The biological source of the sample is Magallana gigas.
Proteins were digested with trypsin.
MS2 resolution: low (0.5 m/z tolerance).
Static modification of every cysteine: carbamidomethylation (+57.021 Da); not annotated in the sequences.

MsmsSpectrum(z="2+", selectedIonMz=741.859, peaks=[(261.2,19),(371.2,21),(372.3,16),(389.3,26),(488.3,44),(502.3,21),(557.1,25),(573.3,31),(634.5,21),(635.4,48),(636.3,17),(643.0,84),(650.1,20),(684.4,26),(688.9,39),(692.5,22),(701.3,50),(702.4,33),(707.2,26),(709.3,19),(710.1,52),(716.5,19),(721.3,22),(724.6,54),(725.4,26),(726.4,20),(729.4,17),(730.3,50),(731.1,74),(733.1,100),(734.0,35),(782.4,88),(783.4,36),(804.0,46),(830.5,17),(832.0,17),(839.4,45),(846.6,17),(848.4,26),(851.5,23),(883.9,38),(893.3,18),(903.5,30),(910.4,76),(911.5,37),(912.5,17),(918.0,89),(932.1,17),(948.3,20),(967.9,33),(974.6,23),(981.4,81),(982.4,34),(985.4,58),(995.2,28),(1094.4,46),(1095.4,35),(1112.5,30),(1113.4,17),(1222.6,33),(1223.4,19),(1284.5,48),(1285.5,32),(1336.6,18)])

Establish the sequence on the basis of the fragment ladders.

The neutral mass calculated from the precursor m/z 741.859 and charge 2+ is 1481.703 Da.

y ladder, read from the C-terminal end, beginning with water plus a proton (19.018):
y2 261.2: +242.2 = perhaps E + L/I, or K/Q + N (order unknown)
y3 389.3: +128.1 = K/Q
y4 488.3: +99.0 = V
y5 635.4: +147.1 = perhaps F, or M(+15.99)
y6 782.4: +147.0 = F
y7 910.4: +128.0 = K/Q
y8 981.4: +71.0 = A
y9 1112.5: +131.1 = M
y11 1284.5: +172.0 = perhaps A + T, or D + G (order unknown)
Subtracting the last y ion from MH+: 198.2 = perhaps P + T, or V + V (order unknown)

b ions: N-terminus first, starting mass one proton (1.007):
b? 371.2: +370.2 = residues not identified by this step
b? 502.3: +131.1 = M
b? 573.3: +71.0 = A
b? 701.3: +128.0 = K/Q
b? 848.4: +147.1 = F
b? 1094.4: +246.0 = perhaps D + M, or F + V, or M(+15.99) + V (order unknown)
b? 1222.6: +128.2 = K/Q
b? 1336.6: +114.0 = N
What remains between the final b ion and the whole peptide (MH+, less water)? 128.1 = K/Q

So far the sequence reads (198.2 Da)(172.0 Da)MA(K/Q)F(147.1 Da)V(K/Q)N(K/Q), with masses in place of the unread parts.

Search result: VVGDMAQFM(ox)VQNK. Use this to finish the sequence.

- VV: calculated 198.137, observed 198.2
- GD: calculated 172.048, observed 172.0
- M(ox): calculated 147.035, observed 147.1
Total: 1481.701 Da calculated, 1481.703 Da from the precursor.

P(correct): 99%
Matched peaks: 261.2 -> y2; 371.2 -> b4; 389.3 -> y3; 488.3 -> y4; 502.3 -> b5; 557.1 -> y9^2+; 573.3 -> b6; 635.4 -> y5; 636.3 -> y5 isotope; 643.0 -> y11^2+; 692.5 -> y12^2+; 701.3 -> b7; 733.1 -> parent-18^2+; 782.4 -> y6; 783.4 -> y6 isotope; 848.4 -> b8; 893.3 -> y7-17; 910.4 -> y7; 911.5 -> y7 isotope; 981.4 -> y8; 982.4 -> y8 isotope; 1094.4 -> b10; 1095.4 -> b10 isotope; 1112.5 -> y9; 1113.4 -> y9 isotope; 1222.6 -> b11; 1223.4 -> b11 isotope; 1284.5 -> y11; 1285.5 -> y11 isotope; 1336.6 -> b12